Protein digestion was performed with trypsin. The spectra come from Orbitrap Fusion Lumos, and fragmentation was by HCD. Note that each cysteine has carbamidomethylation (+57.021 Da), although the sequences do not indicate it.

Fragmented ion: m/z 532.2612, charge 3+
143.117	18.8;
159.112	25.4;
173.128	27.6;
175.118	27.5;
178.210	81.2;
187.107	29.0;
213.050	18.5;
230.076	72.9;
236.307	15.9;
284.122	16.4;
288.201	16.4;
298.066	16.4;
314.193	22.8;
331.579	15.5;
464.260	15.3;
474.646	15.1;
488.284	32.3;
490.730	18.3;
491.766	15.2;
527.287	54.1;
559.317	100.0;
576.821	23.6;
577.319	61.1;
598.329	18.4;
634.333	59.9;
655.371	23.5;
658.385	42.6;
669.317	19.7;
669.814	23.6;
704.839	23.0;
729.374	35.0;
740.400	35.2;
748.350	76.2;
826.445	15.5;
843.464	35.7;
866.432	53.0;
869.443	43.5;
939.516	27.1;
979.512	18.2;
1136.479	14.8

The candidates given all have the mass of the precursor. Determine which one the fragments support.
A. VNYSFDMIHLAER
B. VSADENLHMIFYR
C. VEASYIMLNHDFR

B, peptide VSADENLHMIFYR.

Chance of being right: 0.99
Fragment annotation:
- 159.112: a2
- 175.118: y1
- 187.107: b2
- 598.329: y4
- 669.317: y10 2+
- 669.814: y10 2+ isotope
- 704.839: y11 2+
- 729.374: y5
- 748.350: y12 2+
- 866.432: y6
- 979.512: y7